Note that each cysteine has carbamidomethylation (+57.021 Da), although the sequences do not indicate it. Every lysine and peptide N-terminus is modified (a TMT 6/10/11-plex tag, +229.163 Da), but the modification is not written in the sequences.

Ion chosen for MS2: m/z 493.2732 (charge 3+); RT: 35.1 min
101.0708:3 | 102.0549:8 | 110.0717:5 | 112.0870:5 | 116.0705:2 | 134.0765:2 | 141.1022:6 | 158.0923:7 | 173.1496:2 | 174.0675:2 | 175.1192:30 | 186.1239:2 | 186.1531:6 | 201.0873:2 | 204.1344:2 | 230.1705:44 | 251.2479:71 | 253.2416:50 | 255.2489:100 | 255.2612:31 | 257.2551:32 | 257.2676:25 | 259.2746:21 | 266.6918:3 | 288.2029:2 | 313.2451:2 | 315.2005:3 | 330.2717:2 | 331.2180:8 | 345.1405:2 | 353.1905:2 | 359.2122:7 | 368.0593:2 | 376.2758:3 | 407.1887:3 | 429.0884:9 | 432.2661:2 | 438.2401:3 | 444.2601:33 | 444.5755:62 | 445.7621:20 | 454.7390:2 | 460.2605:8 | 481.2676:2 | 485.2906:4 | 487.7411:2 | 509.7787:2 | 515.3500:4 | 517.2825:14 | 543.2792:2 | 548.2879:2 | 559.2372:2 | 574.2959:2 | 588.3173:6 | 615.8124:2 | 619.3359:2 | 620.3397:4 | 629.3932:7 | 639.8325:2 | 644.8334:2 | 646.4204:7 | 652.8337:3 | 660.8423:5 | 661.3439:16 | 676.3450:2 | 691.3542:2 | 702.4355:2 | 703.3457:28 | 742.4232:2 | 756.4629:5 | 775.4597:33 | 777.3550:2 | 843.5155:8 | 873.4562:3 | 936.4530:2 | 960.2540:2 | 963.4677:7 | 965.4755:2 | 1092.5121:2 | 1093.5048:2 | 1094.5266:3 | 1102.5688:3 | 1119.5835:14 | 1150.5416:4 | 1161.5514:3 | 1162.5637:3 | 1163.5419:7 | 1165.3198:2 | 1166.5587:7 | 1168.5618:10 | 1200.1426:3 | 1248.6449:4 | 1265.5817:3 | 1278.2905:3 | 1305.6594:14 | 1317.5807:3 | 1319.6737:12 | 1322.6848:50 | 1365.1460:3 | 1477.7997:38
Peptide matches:
- ETGADENKR (confidence 99%)
Modifications: only the fixed ones; Molecular formula: C55[13C]8H106N16[15N]2O22; Monoisotopic mass: 1476.7938 Da; Mass error: +2.7 ppm; Intensity explained: 28%; Bonds covered: 8 of 8; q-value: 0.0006
Fragment assignments: 102.0549 (Imm-E); 112.0870 (Imm-R-17); 158.0923 (y1-17); 175.1192 (y1); 230.1705 (tag ion); 266.6918 (y2^2); 315.2005 (y3-17^2); 331.2180 (a1); 359.2122 (b1); 432.2661 (a2); 460.2605 (b2); 481.2676 (y6^2); 509.7787 (y7^2); 515.3500 (y2-17); 517.2825 (b3); 588.3173 (b4); 629.3932 (y3-17); 646.4204 (y3); 703.3457 (b5); 775.4597 (y4); 873.4562 (y5-17); 1102.5688 (y8-17); 1119.5835 (y8); 1477.7997 (prec)

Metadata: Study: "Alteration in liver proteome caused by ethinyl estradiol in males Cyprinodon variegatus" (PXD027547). Sample species: Cyprinodon variegatus. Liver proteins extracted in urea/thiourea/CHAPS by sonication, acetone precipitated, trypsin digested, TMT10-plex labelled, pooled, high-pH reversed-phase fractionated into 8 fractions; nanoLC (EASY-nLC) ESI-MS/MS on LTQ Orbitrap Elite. Experimental condition: run type: fraction series; material: liver; sex: male; TMT mix: 5 ethinyl estradiol 100 ng/L pools and 5 solvent control (DMSO) pools; time: 7 days exposure. The sample was digested using trypsin. The measurements were made on LTQ Orbitrap Elite.